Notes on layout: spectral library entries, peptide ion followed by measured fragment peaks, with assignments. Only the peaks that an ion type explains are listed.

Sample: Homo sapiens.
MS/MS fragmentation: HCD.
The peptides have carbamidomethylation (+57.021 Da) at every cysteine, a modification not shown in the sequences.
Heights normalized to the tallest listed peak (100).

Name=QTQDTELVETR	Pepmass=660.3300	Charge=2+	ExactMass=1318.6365
# Ion m/z	height	Annotation
175.119	20	y1
212.103	12	b2-H2O
276.166	100	y2
405.209	51	y3
455.190	14	b4-H2O
504.278	54	y4
617.361	60	y5
651.323	56	p-H2O²⁺
651.825	68	p-H2O²⁺ M+1
746.408	57	y6
847.453	52	y7
962.477	47	y8
1090.539	45	y9
Confidence: 0.90

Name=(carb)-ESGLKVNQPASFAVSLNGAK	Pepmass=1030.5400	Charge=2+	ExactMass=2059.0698
# Ion m/z	height	Annotation
147.113	30	y1
173.055	22	b1
242.187	19	int. LK
275.173	20	y3
299.099	75	b3-H2O
317.110	90	b3
372.187	11	y4-NH3
389.215	29	y4
430.195	24	b4
589.331	69	y6
639.349	12	b6-H2O
640.328	17	b6-NH3
657.358	22	b6
759.440	23	y8
899.460	8	b8
906.501	9	y9
993.539	21	y10
1144.607	9	y12-NH3
1161.627	100	y12
1272.672	11	y13-NH3
1403.735	38	y14
1502.792	23	y15
1503.808	30	y15 M+1
Confidence: 0.99

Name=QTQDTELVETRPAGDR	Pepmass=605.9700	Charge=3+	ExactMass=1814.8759
# Ion m/z	height	Annotation
175.119	64	y1
212.103	37	b2-H2O
213.086	16	b2-NH3
386.706	79	y7²⁺
451.227	28	y8²⁺
455.189	17	b4-H2O
500.760	36	y9²⁺
515.256	45	y5
557.224	10	b5-NH3
557.301	63	y10²⁺
599.961	68	p-H2O³⁺
612.820	7	y11-H2O²⁺
621.824	57	y11²⁺
672.348	100	y12²⁺
720.856	18	y13-H2O²⁺
721.355	24	y13-NH3²⁺
729.861	55	y13²⁺
755.383	9	y7-NH3
784.891	8	y14-H2O²⁺
785.379	38	y14-NH3²⁺
793.891	39	y14²⁺
1026.471	8	b9-H2O
Confidence: 0.90